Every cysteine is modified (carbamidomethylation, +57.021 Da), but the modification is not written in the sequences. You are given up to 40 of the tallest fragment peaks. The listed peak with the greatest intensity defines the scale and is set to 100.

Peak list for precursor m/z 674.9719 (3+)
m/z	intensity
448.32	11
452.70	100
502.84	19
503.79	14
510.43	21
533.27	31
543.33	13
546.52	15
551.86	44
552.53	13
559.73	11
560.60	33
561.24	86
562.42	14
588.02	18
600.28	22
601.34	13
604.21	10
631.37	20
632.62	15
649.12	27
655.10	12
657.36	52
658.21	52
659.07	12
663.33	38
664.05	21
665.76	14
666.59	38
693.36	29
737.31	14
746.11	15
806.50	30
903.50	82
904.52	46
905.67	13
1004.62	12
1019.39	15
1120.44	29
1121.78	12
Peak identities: {"533.27": "y5", "693.36": "y6 +C", "806.50": "y7 +L", "903.50": "y8 +P", "452.70": "y8++", "1004.62": "y9 +T", "502.84": "y9++", "1019.39": "b8", "510.43": "b8++", "1120.44": "b9 +T", "560.60": "b9++", "665.76": "b11++ +PL", "746.11": "b12++ +C", "551.86": "b9-H2O++", "600.28": "b10-H2O++", "904.52": "y8 isotope"}
Suggested sequence: CQEKCLAETPLCGATER
Confidence in the match: 90%
Molecular formula: C80H135N25O30S3
Calculated mass: 2021.8969 Da
Error: -1.5 ppm
Share of listed intensity explained: 50%
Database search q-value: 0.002
Organism: Mus musculus
Neutral mass: 2021.894 Da
Order taken from the database: C1-E8, G13-R17

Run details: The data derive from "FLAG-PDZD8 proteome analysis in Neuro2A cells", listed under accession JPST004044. Organism of origin: Mus musculus. Sample details: strain: Neuro2A; material: cells; extract: FLAG immunoprecipitate. Digestion protease: trypsin. Mass spectrometer: LTQ Orbitrap. Expect fragment mass errors of up to 0.5 m/z.